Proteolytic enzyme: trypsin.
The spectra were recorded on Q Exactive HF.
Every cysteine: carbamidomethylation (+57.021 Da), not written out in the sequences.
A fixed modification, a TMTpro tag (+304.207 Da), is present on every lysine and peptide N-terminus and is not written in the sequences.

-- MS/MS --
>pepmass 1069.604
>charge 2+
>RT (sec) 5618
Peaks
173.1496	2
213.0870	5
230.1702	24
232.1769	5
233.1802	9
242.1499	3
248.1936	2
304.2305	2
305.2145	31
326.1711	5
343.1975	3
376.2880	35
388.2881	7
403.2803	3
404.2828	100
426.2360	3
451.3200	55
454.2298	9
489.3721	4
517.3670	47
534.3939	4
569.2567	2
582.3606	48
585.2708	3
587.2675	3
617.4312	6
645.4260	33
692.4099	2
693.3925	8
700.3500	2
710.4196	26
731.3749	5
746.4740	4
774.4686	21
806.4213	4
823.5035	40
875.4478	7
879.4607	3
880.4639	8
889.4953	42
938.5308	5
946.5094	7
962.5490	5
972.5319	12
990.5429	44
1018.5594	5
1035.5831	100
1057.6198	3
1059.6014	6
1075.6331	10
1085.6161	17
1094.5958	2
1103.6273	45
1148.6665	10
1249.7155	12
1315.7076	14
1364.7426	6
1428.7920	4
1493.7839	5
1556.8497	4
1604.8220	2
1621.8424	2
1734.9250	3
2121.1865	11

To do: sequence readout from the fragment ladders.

Neutral precursor mass: 2137.193 Da, from m/z 1069.604 at charge 2+.

For the y series, read from the C-terminus and start from water plus a proton (19.018):
y1 451.3200: +432.3022 = K(+304.21)
y2 582.3606: +131.0406 = M
y3 710.4196: +128.0590 = Q
y4 823.5035: +113.0839 = L/I
y5 938.5308: +115.0273 = D
y6 1035.5831: +97.0523 = P
y7 1148.6665: +113.0834 = L/I
y8 1249.7155: +101.0490 = T
y9 1364.7426: +115.0271 = D
y10 1493.7839: +129.0413 = E
y11 1621.8424: +128.0585 = Q
y12 1734.9250: +113.0826 = L/I
Remaining mass between the last y ion and MH+: 403.28 = V with the terminal +304.21

The b series is read from the N-terminus and starts from a proton (1.007):
b1 404.2828: +403.2755 = V with the terminal +304.21
b2 517.3670: +113.0842 = L/I
b3 645.4260: +128.0590 = Q
b4 774.4686: +129.0426 = E
b5 889.4953: +115.0267 = D
b6 990.5429: +101.0476 = T
b7 1103.6273: +113.0844 = L/I
b9 1315.7076: +212.0803 = perhaps D + P (order unknown)
b10 1428.7920: +113.0844 = L/I
b11 1556.8497: +128.0577 = Q
How far from the last b ion to MH+ minus water? 563.34 = perhaps K(+304.21) + M (order unknown)

Calculated mass 2137.195 Da; matched peptide VLQEDTLPDLQMK. Telling L from I takes more than these masses.

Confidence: almost certain, 99%
Annotated peaks:
213.09	int. PD
242.15	int. LQ
305.21	cleaved tag
326.17	int. LPD
376.29	a1
404.28	b1
451.32	y1
454.23	int. PDLQ
489.37	a2
517.37	b2
582.36	y2
585.27	int. PDLQM
617.43	a3
645.43	b3
692.41	y3-H2O
693.39	y3-NH3
710.42	y3
746.47	a4
774.47	b4
823.50	y4
889.50	b5
938.53	y5
962.55	a6
972.53	b6-H2O
990.54	b6
1018.56	y6-NH3
1035.58	y6
1075.63	a7
1085.62	b7-H2O
1103.63	b7
1148.67	y7
1249.72	y8
1315.71	b9
1364.74	y9
1428.79	b10
1493.78	y10
1556.85	b11
1604.82	y11-NH3
1621.84	y11
1734.93	y12